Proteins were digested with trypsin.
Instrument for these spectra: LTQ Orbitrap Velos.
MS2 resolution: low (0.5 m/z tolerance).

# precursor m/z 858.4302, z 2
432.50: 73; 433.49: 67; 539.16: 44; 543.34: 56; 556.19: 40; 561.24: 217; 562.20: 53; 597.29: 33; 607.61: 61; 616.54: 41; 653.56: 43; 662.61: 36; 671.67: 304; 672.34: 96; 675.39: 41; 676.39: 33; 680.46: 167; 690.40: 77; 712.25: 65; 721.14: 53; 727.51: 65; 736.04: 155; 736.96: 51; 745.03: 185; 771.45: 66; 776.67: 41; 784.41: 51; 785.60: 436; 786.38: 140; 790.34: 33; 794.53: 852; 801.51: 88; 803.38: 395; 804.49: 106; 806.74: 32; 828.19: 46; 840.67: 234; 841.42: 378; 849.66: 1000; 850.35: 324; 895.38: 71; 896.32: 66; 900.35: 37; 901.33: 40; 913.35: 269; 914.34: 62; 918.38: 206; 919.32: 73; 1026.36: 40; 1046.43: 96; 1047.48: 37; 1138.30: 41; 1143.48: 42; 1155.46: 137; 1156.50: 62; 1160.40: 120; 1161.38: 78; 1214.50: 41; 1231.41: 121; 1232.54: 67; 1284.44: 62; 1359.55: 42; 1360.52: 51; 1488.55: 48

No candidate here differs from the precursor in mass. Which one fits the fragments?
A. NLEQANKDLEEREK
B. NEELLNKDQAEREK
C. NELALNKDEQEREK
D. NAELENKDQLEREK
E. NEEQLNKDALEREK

A = NLEQANKDLEEREK. In terms of matched b and y ions, the counts are 21 for A, 10 for B, 10 for C, 9 for D and 10 for E.

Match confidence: very high
Peak identities:
b5-NH3	539.16
b5	556.19
y4	561.24
y4 isotope	562.20
y5-H2O	672.34
y11^2	680.46
y5	690.40
y12-H2O^2	736.04
y12^2	745.03
b13^2	785.60
y13^2	801.51
y6	803.38
y6 isotope	804.49
prec-H2O^2	849.66
prec-NH3^2	850.35
b8-H2O	895.38
y7-H2O	900.35
y7-NH3	901.33
b8	913.35
b8 isotope	914.34
y7	918.38
y7 isotope	919.32
b9	1026.36
y8	1046.43
y8 isotope	1047.48
y9-NH3	1143.48
b10	1155.46
b10 isotope	1156.50
y9	1160.40
y9 isotope	1161.38
y10-NH3	1214.50
y10	1231.41
y10 isotope	1232.54
b11	1284.44
y11	1359.55